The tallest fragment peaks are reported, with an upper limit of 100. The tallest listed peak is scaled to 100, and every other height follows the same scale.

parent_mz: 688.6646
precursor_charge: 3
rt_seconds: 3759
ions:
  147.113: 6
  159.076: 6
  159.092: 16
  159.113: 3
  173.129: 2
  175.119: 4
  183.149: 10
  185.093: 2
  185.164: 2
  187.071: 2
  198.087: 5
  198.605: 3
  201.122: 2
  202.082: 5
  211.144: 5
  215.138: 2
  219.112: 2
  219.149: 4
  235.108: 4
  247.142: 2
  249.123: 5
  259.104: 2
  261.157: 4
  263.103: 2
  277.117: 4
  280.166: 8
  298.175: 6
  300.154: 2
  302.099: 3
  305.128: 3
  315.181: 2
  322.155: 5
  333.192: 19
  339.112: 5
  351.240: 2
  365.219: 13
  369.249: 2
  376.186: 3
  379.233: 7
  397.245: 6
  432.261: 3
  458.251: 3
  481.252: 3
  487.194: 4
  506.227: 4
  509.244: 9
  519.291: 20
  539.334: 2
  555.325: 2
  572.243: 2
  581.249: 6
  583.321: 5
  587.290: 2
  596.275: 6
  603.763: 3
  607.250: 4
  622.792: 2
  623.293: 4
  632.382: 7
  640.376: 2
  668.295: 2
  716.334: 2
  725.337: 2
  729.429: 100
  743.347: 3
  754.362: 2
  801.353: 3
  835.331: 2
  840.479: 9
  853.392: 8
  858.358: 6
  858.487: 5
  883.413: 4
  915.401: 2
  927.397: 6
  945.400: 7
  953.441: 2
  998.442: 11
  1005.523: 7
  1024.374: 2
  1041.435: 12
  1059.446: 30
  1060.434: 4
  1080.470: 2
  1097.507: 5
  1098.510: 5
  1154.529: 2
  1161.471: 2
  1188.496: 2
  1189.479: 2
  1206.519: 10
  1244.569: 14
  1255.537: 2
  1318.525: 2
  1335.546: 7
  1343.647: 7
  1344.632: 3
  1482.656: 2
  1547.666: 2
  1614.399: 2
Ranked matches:
#1 GSNIHSFDSNFEPISVWK: 0.99
Mods: none | Molecular formula: C94H134N24O29 | Matched intensity: 63% | Backbone bonds with an ion: 13 of 17 | Protein match: Transfer RNA methyltransferase 82 (SMACR_00357, A0A8S8ZP27) | Protein positions: 20-37 | Observed mass: 2062.972 Da | Order taken from the database: G1-N3, I4-H5, D8-S9
Fragment annotation: 147.113 = y1, 159.092 = imm W, 173.129 = internal IS-CO, 183.149 = internal PI-CO, 201.122 = internal IS, 202.082 = internal SN, 211.144 = internal PI, 235.108 = internal SF, 249.123 = internal FE-CO, 259.104 = b3, 263.103 = internal FD, 277.117 = internal FE, 280.166 = internal PIS-H2O, 298.175 = internal PIS, 315.181 = y2-H2O, 333.192 = y2, 365.219 = y6²⁺, 397.245 = internal PISV, 432.261 = y3, 481.252 = a5, 487.194 = internal HSFD, 509.244 = b5, 519.291 = y4, 583.321 = internal PISVW, 596.275 = b6, 603.763 = b11²⁺, 632.382 = y5, 668.295 = b12²⁺, 725.337 = b7-H2O, 729.429 = y6, 743.347 = b7, 927.397 = b9-H2O, 945.400 = b9, 1005.523 = y8, 1041.435 = b10-H2O, 1059.446 = b10, 1188.496 = b11-H2O, 1189.479 = b11-NH3, 1206.519 = b11, 1318.525 = b12-NH3, 1335.546 = b12
Another precursor seems to contribute: GTGEDFLVFVDSKEDYNK (3+, m/z 688.32): 159.076 = b2, 261.157 = y2, 883.413 = y7, 998.442 = y8, 1097.507 = y9, 1343.647 = y11

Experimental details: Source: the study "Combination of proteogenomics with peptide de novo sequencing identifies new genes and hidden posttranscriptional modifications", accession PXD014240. The sample derives from Sordaria macrospora. Sample details: strain: R19027 (wild type); genotype: wild type; genome: PRJNA391581; material: mycelium; time: 7 days; medium: BMM liquid medium; method: trypsin digestion, pH 8. Digested with trypsin.